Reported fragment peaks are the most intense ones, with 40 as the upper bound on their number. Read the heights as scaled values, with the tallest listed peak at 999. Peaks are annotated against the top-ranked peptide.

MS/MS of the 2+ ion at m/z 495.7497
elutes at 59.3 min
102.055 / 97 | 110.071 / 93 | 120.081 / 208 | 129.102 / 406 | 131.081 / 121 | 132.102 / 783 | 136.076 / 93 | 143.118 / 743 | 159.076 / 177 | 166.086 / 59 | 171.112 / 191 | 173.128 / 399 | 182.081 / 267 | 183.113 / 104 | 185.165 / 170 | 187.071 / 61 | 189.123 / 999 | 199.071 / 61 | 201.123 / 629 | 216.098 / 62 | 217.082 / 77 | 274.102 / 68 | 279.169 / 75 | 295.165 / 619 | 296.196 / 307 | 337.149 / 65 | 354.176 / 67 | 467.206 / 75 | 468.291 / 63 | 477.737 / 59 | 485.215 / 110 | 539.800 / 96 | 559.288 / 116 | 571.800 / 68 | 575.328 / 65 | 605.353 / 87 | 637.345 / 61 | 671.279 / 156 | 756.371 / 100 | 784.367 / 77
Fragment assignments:
- y1, 132.102
- y2, 189.123
- y2-H2O, 171.112
- b3-H2O, 354.176
- b4-H2O, 485.215
- b6-H2O, 671.279
- b7-H2O, 784.367
- a1, 102.055
- a2, 216.098
Top hit: ENKMEGIGL
Confidence: 0.90
Mods: none
Precursor mass error: -0.3 ppm
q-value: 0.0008
From protein: PRA1 family protein 3 (ARL6IP5, O75915)
Precursor neutral mass: 989.485 Da
Order taken from the database: E1-I7

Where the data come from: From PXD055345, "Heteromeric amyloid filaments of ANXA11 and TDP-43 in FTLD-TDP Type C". Sample origin: Homo sapiens. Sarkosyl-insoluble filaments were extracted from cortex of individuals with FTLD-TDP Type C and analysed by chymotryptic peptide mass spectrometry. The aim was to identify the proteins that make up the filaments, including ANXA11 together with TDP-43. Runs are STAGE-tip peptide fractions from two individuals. Recorded for this sample: material: prefrontal cortex, sarkosyl-insoluble filament extract; clinical group: FTLD-TDP type C; extract: sarkosyl-insoluble, chymotrypsin digest; fraction: 1. The digesting enzyme was chymotrypsin. Note that the data were acquired on Q Exactive Plus with HCD fragmentation.